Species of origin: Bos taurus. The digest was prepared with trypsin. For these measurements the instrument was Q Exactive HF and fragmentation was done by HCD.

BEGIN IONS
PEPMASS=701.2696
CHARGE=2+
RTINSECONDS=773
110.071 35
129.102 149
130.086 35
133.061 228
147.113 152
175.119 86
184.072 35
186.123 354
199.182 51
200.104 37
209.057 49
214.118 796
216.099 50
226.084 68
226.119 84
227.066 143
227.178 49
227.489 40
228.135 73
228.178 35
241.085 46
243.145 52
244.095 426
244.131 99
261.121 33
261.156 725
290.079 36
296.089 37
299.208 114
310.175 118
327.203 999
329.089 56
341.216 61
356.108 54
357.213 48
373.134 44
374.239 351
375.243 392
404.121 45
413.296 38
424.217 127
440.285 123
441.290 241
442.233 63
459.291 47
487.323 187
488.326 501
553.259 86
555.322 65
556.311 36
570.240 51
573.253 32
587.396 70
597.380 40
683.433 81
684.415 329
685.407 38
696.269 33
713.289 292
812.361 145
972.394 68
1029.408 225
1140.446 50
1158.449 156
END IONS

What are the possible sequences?
DQEGC[Carbamidomethyl]VC[Carbamidomethyl]ENYK
Estimated probability: 0.99

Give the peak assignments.
y_1-H2O	129.102
y_1-NH3	130.086
y_1	147.113
a_2	216.099
b_2-H2O	226.084
b_2-NH3	227.066
b_2	244.095
y_2	310.175
b_3-NH3	356.108
b_3	373.134
internal-C[Carbamidomethyl]EN	404.121
y_3	424.217
y_4	553.259
y_5-NH3	696.269
y_5	713.289
y_6	812.361
y_7	972.394
y_8	1029.408
y_9-H2O	1140.446
y_9	1158.449

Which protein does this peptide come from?
Epithelial cell adhesion molecule (EPCAM, Q3T0L5), residues 23 to 33.